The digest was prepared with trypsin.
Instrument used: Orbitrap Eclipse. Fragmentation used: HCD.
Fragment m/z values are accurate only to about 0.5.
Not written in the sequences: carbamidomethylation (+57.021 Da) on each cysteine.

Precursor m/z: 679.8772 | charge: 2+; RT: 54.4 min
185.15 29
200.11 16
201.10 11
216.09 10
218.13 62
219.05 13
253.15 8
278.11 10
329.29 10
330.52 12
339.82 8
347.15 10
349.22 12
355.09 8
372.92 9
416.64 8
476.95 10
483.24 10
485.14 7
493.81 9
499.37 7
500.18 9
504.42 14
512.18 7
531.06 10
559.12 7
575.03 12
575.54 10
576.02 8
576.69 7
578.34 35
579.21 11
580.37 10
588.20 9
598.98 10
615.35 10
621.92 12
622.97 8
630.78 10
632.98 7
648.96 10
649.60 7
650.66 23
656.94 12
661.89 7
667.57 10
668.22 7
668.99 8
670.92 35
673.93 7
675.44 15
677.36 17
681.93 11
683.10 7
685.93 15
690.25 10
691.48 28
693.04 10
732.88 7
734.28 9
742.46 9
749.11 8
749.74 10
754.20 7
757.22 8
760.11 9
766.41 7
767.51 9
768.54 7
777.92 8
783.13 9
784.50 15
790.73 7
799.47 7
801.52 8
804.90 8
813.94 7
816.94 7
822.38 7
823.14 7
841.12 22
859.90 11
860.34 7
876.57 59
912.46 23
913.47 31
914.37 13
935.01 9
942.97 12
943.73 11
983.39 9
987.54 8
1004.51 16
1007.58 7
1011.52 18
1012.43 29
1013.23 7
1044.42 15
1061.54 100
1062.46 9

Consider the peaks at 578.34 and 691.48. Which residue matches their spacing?
The difference is 113.14, which corresponds to leucine or isoleucine (L/I), residue mass 113.08.

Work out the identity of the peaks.
278.11	y2
349.22	y3
578.34	y5
691.48	y6
876.57	y8
1004.51	y9
1061.54	y10
185.15	b2
483.24	b5
801.52	y7-H2O
987.54	y9-NH3
670.92	p-H2O^2+
579.21	y5 M+1
1062.46	y10 M+1

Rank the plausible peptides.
{"ALIGQGQLTQAMK": "very high, 99%"}

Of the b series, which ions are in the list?
b2 and b5.

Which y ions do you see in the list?
y2, y3, y5, y6, y8, y9 and y10.